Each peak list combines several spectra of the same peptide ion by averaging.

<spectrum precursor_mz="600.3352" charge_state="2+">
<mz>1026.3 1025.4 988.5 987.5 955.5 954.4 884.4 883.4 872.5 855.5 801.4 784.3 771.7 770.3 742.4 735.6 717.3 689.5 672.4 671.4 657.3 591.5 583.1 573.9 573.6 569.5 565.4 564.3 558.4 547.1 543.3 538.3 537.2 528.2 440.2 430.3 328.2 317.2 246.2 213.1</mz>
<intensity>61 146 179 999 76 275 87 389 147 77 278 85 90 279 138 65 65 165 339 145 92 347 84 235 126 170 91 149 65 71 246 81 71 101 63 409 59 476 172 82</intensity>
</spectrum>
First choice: LVDAEELIAAR (99%)
Chemical formula: C52H90N14O18
Calculated mass: 1198.6558 Da
Protein match: Probable cysteine--tRNA ligase (SPAC29E6.06c, Q09860)
Taxon: Schizosaccharomyces pombe
Stretches of unproven order: L1-V2
Marked peaks: y9 (987.5), y3 (317.2), y4 (430.3), b8 (883.4), parent-H2O(2+) (591.5), y6 (672.4), b7 (770.3), y7 (801.4), b9 (954.4), y5 (543.3), y9+i (988.5), y2 (246.2), y8 (872.5), b10 (1025.4), a7 (742.4), b5 (528.2), b6 (657.3), b8+i (884.4), y7-NH3 (784.3), b2 (213.1), b9+i (955.5), b10+i (1026.3), b3 (328.2)

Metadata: The sample was taken from Schizosaccharomyces pombe. Fragmentation mode: CID. MS2 resolution: low (0.5 m/z tolerance).